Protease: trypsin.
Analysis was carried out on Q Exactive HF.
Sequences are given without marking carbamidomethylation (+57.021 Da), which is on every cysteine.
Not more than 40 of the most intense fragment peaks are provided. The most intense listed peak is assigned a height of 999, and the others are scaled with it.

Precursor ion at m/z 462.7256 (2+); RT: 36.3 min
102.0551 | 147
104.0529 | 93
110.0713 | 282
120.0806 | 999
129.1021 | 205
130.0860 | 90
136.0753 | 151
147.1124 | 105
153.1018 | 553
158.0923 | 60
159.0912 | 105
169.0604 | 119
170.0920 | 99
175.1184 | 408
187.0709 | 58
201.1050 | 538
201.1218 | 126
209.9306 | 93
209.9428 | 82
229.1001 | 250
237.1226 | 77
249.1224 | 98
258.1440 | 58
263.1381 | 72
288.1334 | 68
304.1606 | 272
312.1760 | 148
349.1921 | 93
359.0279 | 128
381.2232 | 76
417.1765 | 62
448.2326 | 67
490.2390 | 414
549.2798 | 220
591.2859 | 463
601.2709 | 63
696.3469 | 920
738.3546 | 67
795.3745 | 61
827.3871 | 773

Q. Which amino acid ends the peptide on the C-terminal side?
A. R, arginine.

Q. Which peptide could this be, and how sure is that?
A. PMFTCLR (prob. 0.99)

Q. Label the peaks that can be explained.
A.
120.0806	F immonium
696.3469	y5
827.3871	y6
201.1050	a2
175.1184	y1
229.1001	b2
549.2798	y4
249.1224	internal FT
104.0529	M immonium
448.2326	y3
158.0923	y1-NH3